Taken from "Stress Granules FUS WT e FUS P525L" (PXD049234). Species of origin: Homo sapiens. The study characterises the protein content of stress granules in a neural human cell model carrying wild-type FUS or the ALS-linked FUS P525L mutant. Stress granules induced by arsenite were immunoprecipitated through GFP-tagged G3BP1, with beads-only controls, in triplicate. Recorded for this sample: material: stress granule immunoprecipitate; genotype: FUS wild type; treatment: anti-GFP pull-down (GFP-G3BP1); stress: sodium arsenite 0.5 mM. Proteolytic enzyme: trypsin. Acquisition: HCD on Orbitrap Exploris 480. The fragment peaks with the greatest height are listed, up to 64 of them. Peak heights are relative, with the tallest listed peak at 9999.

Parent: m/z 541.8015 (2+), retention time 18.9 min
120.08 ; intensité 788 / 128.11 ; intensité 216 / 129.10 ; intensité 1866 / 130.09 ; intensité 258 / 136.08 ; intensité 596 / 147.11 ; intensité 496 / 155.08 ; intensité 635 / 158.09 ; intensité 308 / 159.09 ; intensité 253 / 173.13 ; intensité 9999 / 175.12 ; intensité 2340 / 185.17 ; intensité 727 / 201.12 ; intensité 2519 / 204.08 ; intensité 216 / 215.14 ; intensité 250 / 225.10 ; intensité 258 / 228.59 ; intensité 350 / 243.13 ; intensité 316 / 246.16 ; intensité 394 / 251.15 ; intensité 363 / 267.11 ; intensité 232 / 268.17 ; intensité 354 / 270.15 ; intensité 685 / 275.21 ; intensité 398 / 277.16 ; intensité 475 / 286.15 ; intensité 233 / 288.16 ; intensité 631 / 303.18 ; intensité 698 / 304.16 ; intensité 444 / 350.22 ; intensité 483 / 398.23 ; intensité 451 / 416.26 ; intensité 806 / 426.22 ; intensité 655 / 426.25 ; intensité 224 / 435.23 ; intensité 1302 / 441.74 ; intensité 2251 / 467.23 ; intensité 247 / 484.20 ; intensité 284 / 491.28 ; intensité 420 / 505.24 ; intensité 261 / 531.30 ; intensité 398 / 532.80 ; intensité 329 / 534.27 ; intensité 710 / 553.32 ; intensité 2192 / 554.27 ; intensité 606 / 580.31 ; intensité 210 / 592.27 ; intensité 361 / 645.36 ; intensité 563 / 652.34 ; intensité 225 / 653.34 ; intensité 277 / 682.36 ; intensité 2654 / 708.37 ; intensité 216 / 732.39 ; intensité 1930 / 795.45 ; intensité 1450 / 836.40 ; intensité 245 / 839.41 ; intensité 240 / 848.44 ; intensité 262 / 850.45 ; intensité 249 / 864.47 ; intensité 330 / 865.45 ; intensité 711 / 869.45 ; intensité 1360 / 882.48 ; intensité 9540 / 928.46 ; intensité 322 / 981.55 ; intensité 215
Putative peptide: TVSLEHLQR
Conf.: very high, 99%
PTMs: none | Calculated mass: 1081.5880 Da | Precursor error: +0.4 ppm | Share of listed intensity explained: 67% | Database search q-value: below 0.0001 | Measured neutral mass: 1081.588 Da | Stretches of unproven order: none
Peaks accounted for:
120.08 ; intensité 788 <?> / 128.11 ; intensité 216 <?> / 129.10 ; intensité 1866 <?> / 130.09 ; intensité 258 <?> / 136.08 ; intensité 596 <?> / 147.11 ; intensité 496 <?> / 155.08 ; intensité 635 <?> / 158.09 ; intensité 308 <y1-NH3> / 159.09 ; intensité 253 <?> / 173.13 ; intensité 9999 <a2> / 175.12 ; intensité 2340 <y1> / 185.17 ; intensité 727 <?> / 201.12 ; intensité 2519 <b2> / 204.08 ; intensité 216 <?> / 215.14 ; intensité 250 <internal-LE-CO> / 225.10 ; intensité 258 <?> / 228.59 ; intensité 350 <?> / 243.13 ; intensité 316 <internal-LE> / 246.16 ; intensité 394 <?> / 251.15 ; intensité 363 <internal-HL> / 267.11 ; intensité 232 <internal-EH> / 268.17 ; intensité 354 <?> / 270.15 ; intensité 685 <b3-H2O> / 275.21 ; intensité 398 <?> / 277.16 ; intensité 475 <y4^2> / 286.15 ; intensité 233 <y2-NH3> / 288.16 ; intensité 631 <b3> / 303.18 ; intensité 698 <y2> / 304.16 ; intensité 444 <?> / 350.22 ; intensité 483 <?> / 398.23 ; intensité 451 <y6^2> / 416.26 ; intensité 806 <y3> / 426.22 ; intensité 655 <?> / 426.25 ; intensité 224 <?> / 435.23 ; intensité 1302 <?> / 441.74 ; intensité 2251 <y7^2> / 467.23 ; intensité 247 <internal-SLEH> / 484.20 ; intensité 284 <?> / 491.28 ; intensité 420 <y8^2> / 505.24 ; intensité 261 <?> / 531.30 ; intensité 398 <?> / 532.80 ; intensité 329 <parent-H2O^2> / 534.27 ; intensité 710 <?> / 553.32 ; intensité 2192 <y4> / 554.27 ; intensité 606 <?> / 580.31 ; intensité 210 <?> / 592.27 ; intensité 361 <?> / 645.36 ; intensité 563 <?> / 652.34 ; intensité 225 <?> / 653.34 ; intensité 277 <?> / 682.36 ; intensité 2654 <y5> / 708.37 ; intensité 216 <?> / 732.39 ; intensité 1930 <?> / 795.45 ; intensité 1450 <y6> / 836.40 ; intensité 245 <?> / 839.41 ; intensité 240 <?> / 848.44 ; intensité 262 <?> / 850.45 ; intensité 249 <?> / 864.47 ; intensité 330 <y7-H2O> / 865.45 ; intensité 711 <y7-NH3> / 869.45 ; intensité 1360 <?> / 882.48 ; intensité 9540 <y7> / 928.46 ; intensité 322 <?> / 981.55 ; intensité 215 <y8>